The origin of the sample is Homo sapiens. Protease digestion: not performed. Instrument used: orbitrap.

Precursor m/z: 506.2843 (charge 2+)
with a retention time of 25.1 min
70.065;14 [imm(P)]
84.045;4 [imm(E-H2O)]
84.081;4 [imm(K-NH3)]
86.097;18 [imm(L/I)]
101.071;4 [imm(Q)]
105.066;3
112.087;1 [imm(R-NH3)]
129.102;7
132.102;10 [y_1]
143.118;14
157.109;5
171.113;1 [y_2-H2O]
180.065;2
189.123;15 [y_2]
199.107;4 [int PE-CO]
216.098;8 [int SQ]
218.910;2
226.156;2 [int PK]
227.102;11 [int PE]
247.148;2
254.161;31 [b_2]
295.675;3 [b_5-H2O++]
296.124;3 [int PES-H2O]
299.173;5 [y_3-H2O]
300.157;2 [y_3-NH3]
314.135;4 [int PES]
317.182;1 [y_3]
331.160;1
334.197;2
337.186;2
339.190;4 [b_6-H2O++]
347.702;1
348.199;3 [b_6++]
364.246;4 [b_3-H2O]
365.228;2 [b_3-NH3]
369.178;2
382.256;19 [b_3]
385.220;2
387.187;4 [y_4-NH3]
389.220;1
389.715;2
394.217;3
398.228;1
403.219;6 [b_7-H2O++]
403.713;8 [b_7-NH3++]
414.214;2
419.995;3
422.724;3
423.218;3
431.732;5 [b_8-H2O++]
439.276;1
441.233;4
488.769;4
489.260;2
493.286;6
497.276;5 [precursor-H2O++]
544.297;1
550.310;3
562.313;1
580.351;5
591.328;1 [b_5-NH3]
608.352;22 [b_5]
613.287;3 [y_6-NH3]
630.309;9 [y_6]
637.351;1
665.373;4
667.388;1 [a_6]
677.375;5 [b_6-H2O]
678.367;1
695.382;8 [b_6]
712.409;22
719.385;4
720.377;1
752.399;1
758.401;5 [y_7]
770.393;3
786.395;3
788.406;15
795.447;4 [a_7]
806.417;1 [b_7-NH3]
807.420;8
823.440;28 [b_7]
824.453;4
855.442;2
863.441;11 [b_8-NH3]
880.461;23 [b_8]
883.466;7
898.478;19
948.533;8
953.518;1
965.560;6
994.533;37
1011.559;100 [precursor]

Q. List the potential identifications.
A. RPKPESQGI (prob. 99%)

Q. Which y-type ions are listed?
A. y1, y2, y3, y6 and y7.

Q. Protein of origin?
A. Zinc finger protein 281 (ZNF281, Q9Y2X9), residues 223 to 231.